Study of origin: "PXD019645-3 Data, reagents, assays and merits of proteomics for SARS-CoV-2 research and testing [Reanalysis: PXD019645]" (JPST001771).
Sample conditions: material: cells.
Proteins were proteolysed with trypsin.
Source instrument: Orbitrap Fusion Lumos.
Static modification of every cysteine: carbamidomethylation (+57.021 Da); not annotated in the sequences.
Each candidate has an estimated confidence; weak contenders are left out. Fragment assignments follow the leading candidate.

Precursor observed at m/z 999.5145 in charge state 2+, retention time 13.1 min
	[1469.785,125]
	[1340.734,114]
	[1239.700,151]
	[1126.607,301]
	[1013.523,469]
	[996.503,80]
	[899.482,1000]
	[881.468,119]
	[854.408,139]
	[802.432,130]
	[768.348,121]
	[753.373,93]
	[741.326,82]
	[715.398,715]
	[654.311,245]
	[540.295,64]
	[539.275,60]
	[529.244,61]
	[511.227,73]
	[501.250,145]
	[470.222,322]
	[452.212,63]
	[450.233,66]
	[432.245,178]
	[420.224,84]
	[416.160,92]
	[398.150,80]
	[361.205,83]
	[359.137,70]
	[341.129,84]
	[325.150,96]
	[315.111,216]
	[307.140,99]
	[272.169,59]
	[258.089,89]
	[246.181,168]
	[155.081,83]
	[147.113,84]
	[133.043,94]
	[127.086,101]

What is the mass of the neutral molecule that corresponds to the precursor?
Multiplying (m/z − 1.00728) by 2 gives a neutral mass of 1997.014 Da.

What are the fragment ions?
147.11 is y1 +K; 246.18 is y2 +V; 361.21 is y3 +D; 432.25 is y4 +A; 715.40 is y7 +PSV; 802.43 is y8 +S; 899.48 is y9 +P; 1013.52 is y10 +N; 1126.61 is y11 +I; 1239.70 is y12 +L; 1340.73 is y13 +T; 1469.79 is y14 +E; 155.08 is b2 +GP; 315.11 is b3 +C; 416.16 is b4 +T; 529.24 is b5 +L; 881.47 is y9-H2O; 996.50 is y10-NH3; 398.15 is b4-H2O; 511.23 is b5-H2O; 741.33 is b7-H2O; 854.41 is b8-H2O; 127.09 is a2; 501.25 is a5; 258.09 is internal-PC; 341.13 is internal-PCT-H2O; 359.14 is internal-PCT; 470.22 is internal-PSVAD; 133.04 is immonium C(cam)

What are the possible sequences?
GPCTLETLINPSPSVADVK, very strong

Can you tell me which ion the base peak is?
m/z 899.482 corresponds to y9, i.e. the last 9 residues (PSPSVADVK), charge 1+.

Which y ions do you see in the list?
y1, y2, y3, y4, y7, y8, y9, y10, y11, y12, y13 and y14.